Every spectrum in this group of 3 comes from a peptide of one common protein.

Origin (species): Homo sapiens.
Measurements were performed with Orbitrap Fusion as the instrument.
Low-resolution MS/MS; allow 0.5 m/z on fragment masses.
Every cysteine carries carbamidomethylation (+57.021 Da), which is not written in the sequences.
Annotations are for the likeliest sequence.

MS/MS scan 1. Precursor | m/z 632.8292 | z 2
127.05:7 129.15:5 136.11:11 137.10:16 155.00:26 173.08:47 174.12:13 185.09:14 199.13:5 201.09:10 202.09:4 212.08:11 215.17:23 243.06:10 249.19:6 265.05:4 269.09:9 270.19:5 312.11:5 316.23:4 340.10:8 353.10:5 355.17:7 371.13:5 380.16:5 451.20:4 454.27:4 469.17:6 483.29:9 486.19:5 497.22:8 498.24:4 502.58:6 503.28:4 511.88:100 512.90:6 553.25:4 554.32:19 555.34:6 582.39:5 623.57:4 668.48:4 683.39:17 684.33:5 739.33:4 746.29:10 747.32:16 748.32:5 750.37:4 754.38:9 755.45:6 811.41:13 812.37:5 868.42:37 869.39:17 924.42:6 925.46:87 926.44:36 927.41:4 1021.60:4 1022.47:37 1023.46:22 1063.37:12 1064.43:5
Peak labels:
y1: 185.09
a2: 215.17
b2: 243.06
a3: 312.11
b3: 340.10
y3: 355.17
b5: 454.27
y4: 483.29
y11++: 511.88
y5: 554.32
y5 M+1: 555.34
b7: 582.39
y6: 683.39
y6 M+1: 684.33
y7: 754.38
y7 M+1: 755.45
y8: 811.41
y8 M+1: 812.37
y9: 868.42
y9 M+1: 869.39
y10: 925.46
y10 M+1: 926.44
y11: 1022.47
y11 M+1: 1023.46
Top candidate: LEPGGGAEAQAVR(+10.01)
How sure: 0.99

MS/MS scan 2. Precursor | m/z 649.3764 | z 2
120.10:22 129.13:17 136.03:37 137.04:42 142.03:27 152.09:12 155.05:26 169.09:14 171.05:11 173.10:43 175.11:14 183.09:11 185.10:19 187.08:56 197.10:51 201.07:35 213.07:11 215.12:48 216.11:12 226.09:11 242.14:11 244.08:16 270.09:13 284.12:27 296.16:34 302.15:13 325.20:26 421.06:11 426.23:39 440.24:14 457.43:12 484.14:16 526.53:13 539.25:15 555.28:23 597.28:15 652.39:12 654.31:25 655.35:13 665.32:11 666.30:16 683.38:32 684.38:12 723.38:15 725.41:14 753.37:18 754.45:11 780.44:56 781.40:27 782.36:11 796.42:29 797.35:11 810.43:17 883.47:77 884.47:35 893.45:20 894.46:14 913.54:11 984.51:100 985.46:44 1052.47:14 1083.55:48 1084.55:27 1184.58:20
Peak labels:
y1-H2O: 137.04
y1: 155.05
a2: 187.08
b2-H2O: 197.10
b2: 215.12
b3-H2O: 296.16
y3: 325.20
y4: 426.23
b5-H2O: 484.14
y5: 555.28
b6-H2O: 597.28
y6-H2O: 665.32
y6-NH3: 666.30
y6: 683.38
y6 M+1: 684.38
b7-H2O: 725.41
y7: 796.42
y7 M+1: 797.35
y8: 883.47
y8 M+1: 884.47
y9: 984.51
y9 M+1: 985.46
y10: 1083.55
y10 M+1: 1084.55
y11: 1184.58
Top candidate: LTVTSLQETGLK(+8.01)
How sure: 0.99

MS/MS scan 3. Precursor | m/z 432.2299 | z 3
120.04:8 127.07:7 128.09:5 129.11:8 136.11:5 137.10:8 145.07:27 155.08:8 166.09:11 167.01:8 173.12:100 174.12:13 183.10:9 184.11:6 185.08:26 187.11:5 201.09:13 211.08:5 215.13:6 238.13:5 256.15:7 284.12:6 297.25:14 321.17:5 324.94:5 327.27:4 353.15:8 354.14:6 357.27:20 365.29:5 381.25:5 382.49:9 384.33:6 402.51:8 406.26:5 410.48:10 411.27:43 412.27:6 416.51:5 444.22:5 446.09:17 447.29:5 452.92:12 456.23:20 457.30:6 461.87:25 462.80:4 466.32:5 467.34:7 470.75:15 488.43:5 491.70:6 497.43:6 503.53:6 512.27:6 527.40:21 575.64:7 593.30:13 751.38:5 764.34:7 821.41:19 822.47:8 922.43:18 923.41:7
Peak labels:
a2: 173.12
b2-H2O: 183.10
y1: 185.08
b2: 201.09
y2-H2O: 238.13
y2: 256.15
b3-H2O: 284.12
y5++: 297.25
y3: 357.27
y7++: 382.49
y8++: 411.27
y9-H2O++: 452.92
y4: 456.23
y4 M+1: 457.30
y9++: 461.87
y10++: 497.43
y5: 593.30
y7: 764.34
y8: 821.41
y8 M+1: 822.47
y9: 922.43
y9 M+1: 923.41
Top candidate: SLTATGGNHVTAR(+10.01)
How sure: 0.99

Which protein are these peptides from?
Filamin-C (FLNC, Q14315).